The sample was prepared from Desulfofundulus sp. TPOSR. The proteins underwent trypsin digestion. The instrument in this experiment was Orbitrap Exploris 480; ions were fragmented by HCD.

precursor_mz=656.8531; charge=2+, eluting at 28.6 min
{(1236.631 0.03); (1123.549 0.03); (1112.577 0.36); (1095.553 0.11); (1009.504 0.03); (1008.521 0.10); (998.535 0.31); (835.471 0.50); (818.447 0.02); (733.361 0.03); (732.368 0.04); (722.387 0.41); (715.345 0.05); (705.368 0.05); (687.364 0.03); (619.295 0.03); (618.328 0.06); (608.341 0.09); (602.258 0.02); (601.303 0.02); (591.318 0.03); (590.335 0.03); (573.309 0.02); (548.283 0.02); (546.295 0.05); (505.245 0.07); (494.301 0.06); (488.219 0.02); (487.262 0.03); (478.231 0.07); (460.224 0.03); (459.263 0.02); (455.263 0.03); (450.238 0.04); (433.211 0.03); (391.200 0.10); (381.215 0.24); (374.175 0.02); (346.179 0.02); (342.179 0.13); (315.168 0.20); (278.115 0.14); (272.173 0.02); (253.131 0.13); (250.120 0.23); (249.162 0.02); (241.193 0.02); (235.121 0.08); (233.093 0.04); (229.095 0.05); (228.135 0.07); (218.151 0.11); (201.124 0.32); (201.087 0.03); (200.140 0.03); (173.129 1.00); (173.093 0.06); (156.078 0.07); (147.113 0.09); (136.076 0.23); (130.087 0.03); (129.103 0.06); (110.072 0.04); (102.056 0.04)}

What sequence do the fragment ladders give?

Precursor m/z 656.8531, charge 2+, neutral mass 1311.692 Da.

y ladder, starting at 19.018 for water plus a proton, read from the C-terminus:
y1 147.113: +128.095 = K
y2 218.151: +71.038 = A
y3 381.215: +163.064 = Y
y4 494.301: +113.086 = L/I
y5 608.341: +114.040 = N
y6 722.387: +114.046 = N
y7 835.471: +113.084 = L/I
y8 998.535: +163.064 = Y
y9 1112.577: +114.042 = N
From the final y ion to the whole peptide (MH+): 200.12 = a gap that could be L/I + S, or T + V

With a proton (1.007) as the starting point, the b ladder from the N-terminus reads:
b2 201.124: +200.117 = a gap that could be L/I + S, or T + V
b3 315.168: +114.044 = N
b4 478.231: +163.063 = Y
b5 591.318: +113.087 = L/I
b ion 1095.553: +504.235 = an unassigned stretch
How far from the last b ion to MH+ minus water? 199.14 = a gap that could be A + K

The steps fix [gap 200.117]NYLNNLYAK, where a mass stands for residues that they leave open. Mass does not tell L from I, so L stands for either.

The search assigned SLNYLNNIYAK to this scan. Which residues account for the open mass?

SL accounts for the 200.117 gap (calc. 200.116).
Whole peptide: calculated 1311.682 Da, measured 1311.692.

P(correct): 99%
Fragment ions: 129.103 -> y1-H2O | 130.087 -> y1-NH3 | 136.076 -> Imm-Y | 147.113 -> y1 | 173.129 -> a2 | 200.140 -> y2-H2O | 201.124 -> b2 | 218.151 -> y2 | 228.135 -> int LN | 229.095 -> int NN | 250.120 -> int NY-CO | 278.115 -> int NY | 315.168 -> b3 | 342.179 -> int LNN | 381.215 -> y3 | 391.200 -> int LNY | 450.238 -> a4 | 455.263 -> int LNNI | 460.224 -> b4-H2O | 478.231 -> b4 | 494.301 -> y4 | 505.245 -> int NYLN | 548.283 -> y9-NH3 2+ | 573.309 -> b5-H2O | 591.318 -> b5 | 608.341 -> y5 | 722.387 -> y6 | 818.447 -> y7-NH3 | 835.471 -> y7 | 998.535 -> y8 | 1095.553 -> b9 | 1112.577 -> y9